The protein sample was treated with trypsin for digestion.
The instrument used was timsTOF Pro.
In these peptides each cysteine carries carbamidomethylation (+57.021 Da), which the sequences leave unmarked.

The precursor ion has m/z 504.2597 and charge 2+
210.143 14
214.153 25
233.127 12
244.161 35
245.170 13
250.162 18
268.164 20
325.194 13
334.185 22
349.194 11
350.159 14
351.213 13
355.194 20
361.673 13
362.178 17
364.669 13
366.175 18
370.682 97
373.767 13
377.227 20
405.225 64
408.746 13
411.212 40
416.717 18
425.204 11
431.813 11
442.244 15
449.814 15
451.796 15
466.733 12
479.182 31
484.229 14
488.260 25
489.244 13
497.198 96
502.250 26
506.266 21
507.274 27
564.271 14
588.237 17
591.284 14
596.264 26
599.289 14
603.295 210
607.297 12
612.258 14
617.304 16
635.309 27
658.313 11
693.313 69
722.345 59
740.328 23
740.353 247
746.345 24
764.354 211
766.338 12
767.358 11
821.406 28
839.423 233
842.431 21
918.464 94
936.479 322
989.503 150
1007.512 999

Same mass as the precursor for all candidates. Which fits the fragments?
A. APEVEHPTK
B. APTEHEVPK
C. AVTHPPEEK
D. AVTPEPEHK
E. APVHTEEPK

E - APVHTEEPK.

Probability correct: 0.99
Fragment matches:
y2	244.161
y4	502.250
y5	603.295
y6	740.353
y6 2+	370.682
y7	839.423
y8	936.479
b3	268.164
b4	405.225
b5	506.266
b6	635.309
b7	764.354
y3-H2O	355.194
y6-H2O	722.345
y6-H2O 2+	361.673
y7-H2O	821.406
y7-H2O 2+	411.212
y8-H2O	918.464
b5-H2O	488.260
b6-H2O	617.304
b7-H2O	746.345
a4	377.227
precursor	1007.512
internal PVH	334.185
internal HTEE	497.198
internal PVHTE	564.271
internal PVHTEE	693.313